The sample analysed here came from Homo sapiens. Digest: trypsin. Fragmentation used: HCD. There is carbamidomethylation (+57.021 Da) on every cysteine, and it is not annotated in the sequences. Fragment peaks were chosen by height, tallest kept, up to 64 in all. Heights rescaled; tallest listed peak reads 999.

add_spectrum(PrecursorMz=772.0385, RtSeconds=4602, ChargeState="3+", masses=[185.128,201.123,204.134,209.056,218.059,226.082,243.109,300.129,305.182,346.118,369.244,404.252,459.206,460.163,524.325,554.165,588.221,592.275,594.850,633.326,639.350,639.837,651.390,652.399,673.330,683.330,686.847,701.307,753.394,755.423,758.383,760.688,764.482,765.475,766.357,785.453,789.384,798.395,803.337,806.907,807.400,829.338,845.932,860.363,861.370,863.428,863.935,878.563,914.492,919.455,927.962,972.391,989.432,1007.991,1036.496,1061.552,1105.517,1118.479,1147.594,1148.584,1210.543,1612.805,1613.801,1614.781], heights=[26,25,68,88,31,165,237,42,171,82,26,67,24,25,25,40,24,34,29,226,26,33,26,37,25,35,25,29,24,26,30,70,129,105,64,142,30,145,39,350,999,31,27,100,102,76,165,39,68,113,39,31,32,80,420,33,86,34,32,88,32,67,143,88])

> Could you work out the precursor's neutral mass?
Taking the proton mass 1.00728 off the m/z and then multiplying by 3 gives 2313.094 Da.

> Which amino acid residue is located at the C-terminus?
Lysine, i.e. K.

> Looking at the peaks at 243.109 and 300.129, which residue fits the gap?
The gap equals 57.020 and corresponds to glycine (G), which has a residue mass of 57.021.

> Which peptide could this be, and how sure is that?
NQGCQLPGSSHSFQ(deam)GPNLVTGK [99%]

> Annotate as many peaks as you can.
807.400 is y16(2+); 1036.496 is y20(2+); 243.109 is b2; 305.182 is y3; 863.935 is y17(2+); 226.082 is b2-17; 798.395 is y16-18(2+); 1613.801 is y16; 785.453 is y8; 919.455 is y18-17(2+); 1148.584 is y11; 346.118 is QGC internal; 1007.991 is y19(2+); 204.134 is y2; 914.492 is y9; 404.252 is y4; 766.357 is parent-17(3+); 300.129 is b3; 927.962 is y18(2+); 1061.552 is y10; 218.059 is GC internal; 701.307 is b6; 201.123 is VT internal; 460.163 is b4; 686.847 is y13(2+); 588.221 is b5